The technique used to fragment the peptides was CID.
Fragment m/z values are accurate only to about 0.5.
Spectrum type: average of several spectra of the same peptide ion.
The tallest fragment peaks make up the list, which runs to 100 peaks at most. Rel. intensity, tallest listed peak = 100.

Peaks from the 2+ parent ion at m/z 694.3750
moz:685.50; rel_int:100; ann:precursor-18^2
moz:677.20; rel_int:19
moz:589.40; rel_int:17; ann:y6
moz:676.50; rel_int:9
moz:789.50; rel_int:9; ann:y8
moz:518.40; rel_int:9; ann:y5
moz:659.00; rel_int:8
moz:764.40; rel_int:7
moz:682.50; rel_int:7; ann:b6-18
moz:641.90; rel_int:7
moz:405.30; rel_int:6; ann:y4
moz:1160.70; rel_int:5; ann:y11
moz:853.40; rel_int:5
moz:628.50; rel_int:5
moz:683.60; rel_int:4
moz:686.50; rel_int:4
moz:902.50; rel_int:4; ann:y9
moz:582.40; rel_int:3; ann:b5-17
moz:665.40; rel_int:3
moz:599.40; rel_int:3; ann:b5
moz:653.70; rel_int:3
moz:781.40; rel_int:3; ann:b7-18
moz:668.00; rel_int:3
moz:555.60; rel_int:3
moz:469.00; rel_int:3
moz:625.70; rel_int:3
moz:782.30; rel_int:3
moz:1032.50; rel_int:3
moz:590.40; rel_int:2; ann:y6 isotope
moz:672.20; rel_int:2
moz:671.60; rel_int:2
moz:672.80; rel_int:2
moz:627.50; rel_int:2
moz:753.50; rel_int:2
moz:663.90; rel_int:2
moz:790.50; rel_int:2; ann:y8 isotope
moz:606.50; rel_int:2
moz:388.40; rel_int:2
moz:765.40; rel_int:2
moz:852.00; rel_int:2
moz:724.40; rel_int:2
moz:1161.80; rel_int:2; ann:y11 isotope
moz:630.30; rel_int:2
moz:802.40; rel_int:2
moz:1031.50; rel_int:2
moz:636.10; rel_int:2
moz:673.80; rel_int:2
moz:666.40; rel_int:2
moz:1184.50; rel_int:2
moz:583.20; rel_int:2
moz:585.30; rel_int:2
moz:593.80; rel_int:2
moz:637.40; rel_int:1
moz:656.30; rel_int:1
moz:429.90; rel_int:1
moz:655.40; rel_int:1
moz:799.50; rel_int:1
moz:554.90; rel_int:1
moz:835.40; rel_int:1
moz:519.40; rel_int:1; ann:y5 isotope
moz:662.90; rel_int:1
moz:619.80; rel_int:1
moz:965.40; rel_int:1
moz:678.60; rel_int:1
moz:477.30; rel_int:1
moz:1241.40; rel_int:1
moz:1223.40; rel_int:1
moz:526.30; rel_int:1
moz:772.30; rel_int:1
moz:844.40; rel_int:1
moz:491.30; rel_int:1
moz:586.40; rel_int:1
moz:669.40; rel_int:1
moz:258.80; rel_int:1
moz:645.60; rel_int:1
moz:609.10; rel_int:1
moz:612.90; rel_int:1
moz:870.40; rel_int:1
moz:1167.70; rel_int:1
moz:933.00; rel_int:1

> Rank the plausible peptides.
QVEELTVALNSGK
Posterior probability: 99%